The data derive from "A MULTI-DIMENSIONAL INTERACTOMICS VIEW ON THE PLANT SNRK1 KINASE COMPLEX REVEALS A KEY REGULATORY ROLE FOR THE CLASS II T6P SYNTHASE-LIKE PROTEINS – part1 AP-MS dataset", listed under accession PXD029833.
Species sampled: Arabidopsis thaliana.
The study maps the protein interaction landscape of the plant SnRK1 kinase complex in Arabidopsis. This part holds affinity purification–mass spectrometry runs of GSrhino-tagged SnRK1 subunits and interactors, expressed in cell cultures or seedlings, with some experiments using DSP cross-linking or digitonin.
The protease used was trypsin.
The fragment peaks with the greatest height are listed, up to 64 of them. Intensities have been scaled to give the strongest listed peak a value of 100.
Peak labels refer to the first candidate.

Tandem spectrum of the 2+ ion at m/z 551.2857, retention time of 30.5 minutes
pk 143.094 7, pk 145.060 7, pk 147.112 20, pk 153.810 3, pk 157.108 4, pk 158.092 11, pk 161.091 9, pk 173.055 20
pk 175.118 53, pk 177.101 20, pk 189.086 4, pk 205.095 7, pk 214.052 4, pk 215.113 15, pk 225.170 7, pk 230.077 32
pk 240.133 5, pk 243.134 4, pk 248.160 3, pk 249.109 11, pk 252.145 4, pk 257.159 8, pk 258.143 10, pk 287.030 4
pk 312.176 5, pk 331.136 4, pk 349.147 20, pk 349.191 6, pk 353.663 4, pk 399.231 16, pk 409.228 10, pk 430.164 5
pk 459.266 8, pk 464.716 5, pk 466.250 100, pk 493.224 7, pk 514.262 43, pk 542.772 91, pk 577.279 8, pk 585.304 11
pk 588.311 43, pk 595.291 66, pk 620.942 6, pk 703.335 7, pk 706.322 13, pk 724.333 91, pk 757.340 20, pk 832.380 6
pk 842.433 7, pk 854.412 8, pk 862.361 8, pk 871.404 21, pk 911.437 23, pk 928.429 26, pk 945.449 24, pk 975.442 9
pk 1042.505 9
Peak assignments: 175.118 = y1 | 459.266 = y5 | 588.311 = y6 | 703.335 = y7 | 832.380 = y8 | 945.449 = y9 | 399.231 = b3 | 514.262 = b4 | 757.340 = b7 | 157.108 = y1-H2O | 158.092 = y1-NH3 | 215.113 = y2-NH3 | 928.429 = y9-NH3 | 464.716 = y9-NH3++ | 542.772 = prec-NH3++
Possible identities:
- RLEDEGGLGR, 99%
Formula: C44H76N16O17; Precursor error: -0.5 ppm; Explained intensity: 37%; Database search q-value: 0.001; Residues whose order the peaks leave open: L8-G9